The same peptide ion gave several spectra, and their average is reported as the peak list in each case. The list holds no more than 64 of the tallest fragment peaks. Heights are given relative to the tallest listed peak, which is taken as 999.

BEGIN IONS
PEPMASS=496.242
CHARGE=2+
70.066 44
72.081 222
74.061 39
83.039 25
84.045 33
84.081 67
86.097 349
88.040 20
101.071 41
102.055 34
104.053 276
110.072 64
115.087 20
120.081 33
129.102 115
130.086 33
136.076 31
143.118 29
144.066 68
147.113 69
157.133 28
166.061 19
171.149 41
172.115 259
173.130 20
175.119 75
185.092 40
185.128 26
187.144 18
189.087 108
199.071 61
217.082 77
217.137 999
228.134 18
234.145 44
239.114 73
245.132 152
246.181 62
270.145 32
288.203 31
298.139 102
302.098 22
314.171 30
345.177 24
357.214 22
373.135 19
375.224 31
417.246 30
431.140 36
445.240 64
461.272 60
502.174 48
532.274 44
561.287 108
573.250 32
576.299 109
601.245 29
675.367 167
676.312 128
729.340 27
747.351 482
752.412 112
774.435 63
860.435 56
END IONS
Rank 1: MIAN[Deamidated]GEEVK
Assignment confidence: 99%
PTMs: deamidation on N4 | Calculated monoisotopic mass: 990.4692 Da | Bonds covered: 7 of 8
Peak annotations:
147.113  y1
246.181  y2
375.224  y3
561.287  y5
676.312  y6
747.351  y7
860.435  y8
245.132  b2
129.102  y1-18
130.086  y1-17
357.214  y3-18
729.340  y7-18
217.137  a2
157.133  int(IA-28)
185.128  int(IA)
302.098  int(N[Deamidated]GE)
373.135  int(AN[Deamidated]GE)
431.140  int(N[Deamidated]GEE)
72.081  imm(V)
84.045  imm(E-18)
84.081  imm(K-17)
86.097  imm(L/I)
102.055  imm(E)
104.053  imm(M)

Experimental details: Sample organism: Escherichia coli. The peptide ions were fragmented by HCD.